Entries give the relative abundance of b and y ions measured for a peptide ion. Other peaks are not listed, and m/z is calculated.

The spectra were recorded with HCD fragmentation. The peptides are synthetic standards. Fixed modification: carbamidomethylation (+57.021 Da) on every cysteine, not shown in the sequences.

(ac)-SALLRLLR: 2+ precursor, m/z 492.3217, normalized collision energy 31
175.119 = 100 y1
201.087 = 8 b2
279.198 = 3 y4²⁺
288.203 = 8 y2
292.182 = 3 b5²⁺
314.171 = 38 b3
335.740 = 7 y5²⁺
392.282 = 5 y6²⁺
401.287 = 20 y3
427.255 = 5 b4
427.800 = 13 y7²⁺
557.388 = 3 y4
583.356 = 16 b5
670.472 = 4 y5
696.440 = 18 b6
809.524 = 60 b7

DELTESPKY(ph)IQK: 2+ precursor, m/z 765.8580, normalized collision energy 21
147.113 = 59 y1
245.077 = 16 b2
275.171 = 13 y2
358.161 = 16 b3
459.209 = 13 b4
536.757 = 13 y8²⁺
587.281 = 100 y9²⁺
588.251 = 13 b5
643.823 = 100 y10²⁺
675.283 = 17 b6
692.805 = 15 b11²⁺
708.345 = 51 y11²⁺
856.433 = 51 y6
943.465 = 71 y7
1072.507 = 16 y8
1143.461 = 14 b9
1173.555 = 29 y9
1256.545 = 49 b10
1384.603 = 61 b11

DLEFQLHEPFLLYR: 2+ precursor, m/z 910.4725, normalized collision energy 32
175.119 = 14 y1
229.118 = 39 b2
338.182 = 8 y2
358.161 = 53 b3
451.266 = 9 y3
505.229 = 17 b4
537.790 = 12 y8²⁺
564.350 = 5 y4
594.332 = 4 y9²⁺
633.288 = 11 b5
658.362 = 4 y10²⁺
711.419 = 3 y5
731.896 = 21 y11²⁺
746.372 = 10 b6
796.417 = 8 y12²⁺
808.472 = 100 y6
852.959 = 7 y13²⁺
883.431 = 13 b7
937.514 = 47 y7
1012.473 = 16 b8
1074.573 = 81 y8
1187.657 = 36 y9
1256.595 = 2 b10
1315.716 = 15 y10
1369.679 = 3 b11
1462.784 = 8 y11
1482.763 = 2 b12
1591.827 = 2 y12

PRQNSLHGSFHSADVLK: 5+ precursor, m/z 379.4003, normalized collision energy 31
127.584 = 5 b2²⁺
147.113 = 100 y1
191.614 = 5 b3²⁺
248.635 = 11 b4²⁺
254.161 = 42 b2
260.197 = 62 y2
278.484 = 13 b7³⁺
292.151 = 29 b5²⁺
297.491 = 5 b8³⁺
326.502 = 5 b9³⁺
348.693 = 1 b6²⁺
359.265 = 23 y3
382.220 = 11 b3
385.214 = 9 y7²⁺
399.872 = 4 y11³⁺
417.222 = 36 b7²⁺
421.211 = 22 b11³⁺
445.733 = 30 b8²⁺
450.222 = 21 b12³⁺
458.748 = 1 y8²⁺
473.901 = 11 b13³⁺
474.292 = 25 y4
489.249 = 58 b9²⁺
496.263 = 21 b4
512.243 = 61 b14³⁺
530.775 = 7 y10²⁺
545.266 = 3 b15³⁺
545.329 = 16 y5
562.783 = 36 b10²⁺
583.295 = 51 b5
599.311 = 14 y16³⁺
631.313 = 9 b11²⁺
632.361 = 19 y6
674.829 = 2 b12²⁺
696.379 = 54 b6
767.861 = 7 b14²⁺
769.420 = 4 y7
833.438 = 4 b7
1060.542 = 2 y10
1124.560 = 4 b10

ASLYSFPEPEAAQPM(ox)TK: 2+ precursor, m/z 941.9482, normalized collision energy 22
272.160 = 6 b3
435.224 = 7 b4
492.249 = 28 y4
522.256 = 6 b5
607.790 = 10 y11²⁺
620.307 = 4 y5
669.324 = 21 b6
681.324 = 13 y12²⁺
691.344 = 3 y6
724.840 = 4 y13²⁺
762.381 = 3 y7
806.372 = 9 y14²⁺
862.914 = 4 y15²⁺
895.420 = 5 b8
988.477 = 18 y9
1117.519 = 3 y10
1121.515 = 1 b10
1192.552 = 1 b11
1214.572 = 100 y11
1263.589 = 2 b12
1361.641 = 11 y12
1391.648 = 7 b13
1448.673 = 11 y13

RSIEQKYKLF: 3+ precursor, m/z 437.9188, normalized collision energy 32
166.086 = 100 y1
243.637 = 2 b4²⁺
244.140 = 17 b2
279.170 = 13 y2
349.715 = 3 y5²⁺
357.224 = 65 b3
371.714 = 1 b6²⁺
407.265 = 14 y3
413.745 = 1 y6²⁺
453.246 = 14 b7²⁺
486.267 = 84 b4
517.293 = 17 b8²⁺
570.329 = 13 y4
573.835 = 9 b9²⁺
614.326 = 23 b5
698.424 = 6 y5
742.421 = 13 b6
905.484 = 8 b7

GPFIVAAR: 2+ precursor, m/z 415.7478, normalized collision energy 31
155.081 = 60 b2
175.119 = 20 y1
246.156 = 4 y2
302.150 = 32 b3
317.193 = 24 y3
387.237 = 12 y7²⁺
415.234 = 2 b4
416.262 = 100 y4
529.346 = 76 y5
676.414 = 69 y6

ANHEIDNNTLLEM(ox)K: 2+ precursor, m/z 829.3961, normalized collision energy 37
147.113 = 32 y1
186.087 = 3 b2
294.148 = 75 y2
323.146 = 100 b3
423.191 = 19 y3
452.189 = 96 b4
454.696 = 3 b8²⁺
505.220 = 9 b9²⁺
536.275 = 26 y4
565.273 = 29 b5
649.359 = 10 y5
680.300 = 16 b6
750.407 = 5 y6
794.343 = 12 b7
908.386 = 10 b8
1009.433 = 21 b9
1093.519 = 3 y9
1122.517 = 10 b10
1206.604 = 4 y10
1235.601 = 9 b11

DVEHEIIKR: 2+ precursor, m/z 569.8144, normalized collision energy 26
175.119 = 40 y1
215.103 = 20 b2
398.245 = 100 y6²⁺
462.767 = 100 y7²⁺
481.204 = 20 b4
512.301 = 80 y8²⁺
529.382 = 40 y4
610.247 = 20 b5
658.425 = 60 y5
723.331 = 20 b6
795.484 = 60 y6
836.415 = 40 b7
924.526 = 40 y7

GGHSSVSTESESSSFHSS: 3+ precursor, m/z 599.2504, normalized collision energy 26
193.082 = 5 y2
326.140 = 7 y6²⁺
330.141 = 16 y3
421.686 = 13 b9²⁺
465.202 = 10 b10²⁺
477.209 = 13 y4
525.242 = 18 b6
529.723 = 10 b11²⁺
564.241 = 39 y5
573.239 = 9 b12²⁺
612.274 = 10 b7
651.273 = 37 y6
713.321 = 10 b8
738.305 = 100 y7
842.364 = 35 b9
867.348 = 24 y8
929.396 = 12 b10
954.380 = 37 y9
1058.438 = 8 b11

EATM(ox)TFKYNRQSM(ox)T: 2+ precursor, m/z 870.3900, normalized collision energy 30
201.087 = 12 b2
267.101 = 12 y2
302.135 = 31 b3
449.170 = 12 b4
550.218 = 12 b5
638.293 = 25 y5
646.309 = 12 y10²⁺
719.826 = 31 y11²⁺
752.336 = 69 y6
770.350 = 31 y12²⁺
805.869 = 12 y13²⁺
810.861 = 12 b13²⁺
915.399 = 100 y7
1043.494 = 56 y8
1190.562 = 44 y9
1291.610 = 38 y10

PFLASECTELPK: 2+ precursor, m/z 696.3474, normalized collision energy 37
147.113 = 11 y1
244.166 = 60 y2
245.128 = 100 b2
357.250 = 14 y3
358.213 = 26 b3
429.250 = 8 b4
486.292 = 5 y4
516.282 = 2 b5
587.340 = 5 y5
645.324 = 2 b6
747.371 = 7 y6
876.413 = 5 y7
963.445 = 14 y8
1034.482 = 19 y9
1147.566 = 13 y10
1294.635 = 5 y11